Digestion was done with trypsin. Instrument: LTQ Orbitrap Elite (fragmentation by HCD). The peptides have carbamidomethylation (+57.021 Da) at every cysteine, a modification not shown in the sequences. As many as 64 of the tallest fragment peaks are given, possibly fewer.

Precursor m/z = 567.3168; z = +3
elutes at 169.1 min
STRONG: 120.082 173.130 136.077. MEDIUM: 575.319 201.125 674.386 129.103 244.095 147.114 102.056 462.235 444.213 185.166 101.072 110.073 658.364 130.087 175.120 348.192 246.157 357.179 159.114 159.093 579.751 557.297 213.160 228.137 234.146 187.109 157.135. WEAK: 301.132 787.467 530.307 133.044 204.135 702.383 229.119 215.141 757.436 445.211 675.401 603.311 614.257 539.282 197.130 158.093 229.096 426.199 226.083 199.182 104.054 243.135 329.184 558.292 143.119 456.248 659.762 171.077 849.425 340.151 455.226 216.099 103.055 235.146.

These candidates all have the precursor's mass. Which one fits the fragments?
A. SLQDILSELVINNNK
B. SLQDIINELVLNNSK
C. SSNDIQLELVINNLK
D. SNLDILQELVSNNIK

The peptide is SLQDIINELVLNNSK (B).

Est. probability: 99%
Peaks accounted for: y1 at 147.11, y2 at 234.15, y3 at 348.19, y4 at 462.24, y5 at 575.32, y6 at 674.39, y7 at 787.47, b2 at 201.13, b3 at 329.18, b4 at 444.21, b5 at 557.30, y1-H2O at 129.10, y1-NH3 at 130.09, y4-NH3 at 445.21, y5-NH3 at 558.29, b4-H2O at 426.20, b5-H2O at 539.28, a2 at 173.13, int(LQD) at 357.18, int(DIIN) at 456.25, imm. Q at 101.07, imm. E at 102.06